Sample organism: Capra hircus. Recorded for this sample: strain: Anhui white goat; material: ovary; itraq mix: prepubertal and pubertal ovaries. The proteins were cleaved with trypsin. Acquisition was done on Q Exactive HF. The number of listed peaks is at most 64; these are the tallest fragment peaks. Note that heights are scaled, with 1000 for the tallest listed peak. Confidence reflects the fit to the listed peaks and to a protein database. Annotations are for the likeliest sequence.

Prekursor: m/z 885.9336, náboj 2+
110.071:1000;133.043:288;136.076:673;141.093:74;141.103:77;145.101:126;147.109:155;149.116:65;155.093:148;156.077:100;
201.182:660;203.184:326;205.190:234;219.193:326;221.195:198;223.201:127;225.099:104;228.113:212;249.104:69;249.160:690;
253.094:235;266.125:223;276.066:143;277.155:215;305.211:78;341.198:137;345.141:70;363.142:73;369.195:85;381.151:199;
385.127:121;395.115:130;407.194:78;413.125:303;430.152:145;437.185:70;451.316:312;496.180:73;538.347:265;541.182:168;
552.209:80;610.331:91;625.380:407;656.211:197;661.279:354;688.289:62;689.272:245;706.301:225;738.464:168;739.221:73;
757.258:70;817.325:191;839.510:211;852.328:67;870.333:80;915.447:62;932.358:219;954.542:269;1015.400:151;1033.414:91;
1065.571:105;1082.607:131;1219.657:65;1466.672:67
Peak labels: 451.316 y(1), 538.347 y(2), 625.380 y(3), 738.464 y(4), 839.510 y(5), 954.542 y(6), 1082.607 y(7), 1219.657 y(8), 610.331 y(8)++, 277.155 b(2), 437.185 b(3), 552.209 b(4), 689.272 b(5), 817.325 b(6), 932.358 b(7), 1033.414 b(8), 1065.571 y(7)-NH3, 1015.400 b(8)-H2O, 249.160 a(2), 661.279 a(5), 225.099 int DH-CO, 253.094 int DH, 266.125 int HQ, 276.066 int C[+57.0215]D, 345.141 int QDT, 381.151 int DHQ, 413.125 int C[+57.0215]DH, 496.180 int DHQD, 541.182 int C[+57.0215]DHQ, 110.071 immonium H, 133.043 immonium C(cam), 136.076 immonium Y, 305.211 tag ion
Candidates, best first:
1. YIC[+57.0215]DHQDTLSSK[+304.2054] | firm, 99%
Modifications: carbamidomethylation on C3 and an iTRAQ 8-plex tag on K12
Elemental formula: C68[13C]7H119N20[15N]O26S
Bond coverage: 10 of 11
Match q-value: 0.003
Order taken from the database: Y1-I2